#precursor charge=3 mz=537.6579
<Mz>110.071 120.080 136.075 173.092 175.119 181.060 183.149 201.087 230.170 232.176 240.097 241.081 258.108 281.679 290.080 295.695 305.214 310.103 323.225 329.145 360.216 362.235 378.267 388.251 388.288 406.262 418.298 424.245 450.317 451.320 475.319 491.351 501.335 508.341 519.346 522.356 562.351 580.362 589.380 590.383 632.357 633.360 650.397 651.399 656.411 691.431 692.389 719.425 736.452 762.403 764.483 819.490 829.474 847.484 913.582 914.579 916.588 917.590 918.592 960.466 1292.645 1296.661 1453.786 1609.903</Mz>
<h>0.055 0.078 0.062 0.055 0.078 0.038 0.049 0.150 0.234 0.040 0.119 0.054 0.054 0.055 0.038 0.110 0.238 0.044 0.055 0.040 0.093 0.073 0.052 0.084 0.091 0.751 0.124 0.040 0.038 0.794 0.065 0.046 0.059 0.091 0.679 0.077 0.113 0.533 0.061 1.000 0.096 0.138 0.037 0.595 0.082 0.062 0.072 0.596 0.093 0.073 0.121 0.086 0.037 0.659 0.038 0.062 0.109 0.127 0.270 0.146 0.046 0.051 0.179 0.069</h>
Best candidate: [TMTpro]-TIAEQLAEK[TMTpro]
Conf.: firm, 99%
Other possibilities: none found
Modifications: a TMTpro tag on the N-terminus and a TMTpro tag on K9 | Theoretical neutral mass: 1609.9536 Da | Error: -1.1 ppm | Cleavages seen: 8 of 8 | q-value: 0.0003 | Protein match: Probable ATP-dependent RNA helicase DDX46 (Ddx46, Q569Z5) | Protein positions: 896-904 | Observed mass: 1609.952 Da
Fragment ions:
  173.092 internal AE-CO
  201.087 internal AE
  240.097 internal EQ-H2O
  258.108 internal EQ
  281.679 y2-H2O++
  305.214 intact tag
  329.145 internal AEQ
  378.267 a1
  406.262 b1
  451.320 y1
  491.351 a2
  501.335 b2-H2O
  519.346 b2
  562.351 y2-H2O
  580.362 y2
  590.383 b3
  651.399 y3
  691.431 a4
  719.425 b4
  764.483 y4
  819.490 a5
  829.474 b5-H2O
  847.484 b5

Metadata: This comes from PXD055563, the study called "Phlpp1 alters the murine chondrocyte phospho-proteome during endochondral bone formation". The sample was obtained from Mus musculus. Conditions of this sample: material: chondrocytes; extract: total protein (unenriched); fraction: 04. Enzyme used for proteolysis: trypsin. Measured on Orbitrap Fusion Lumos.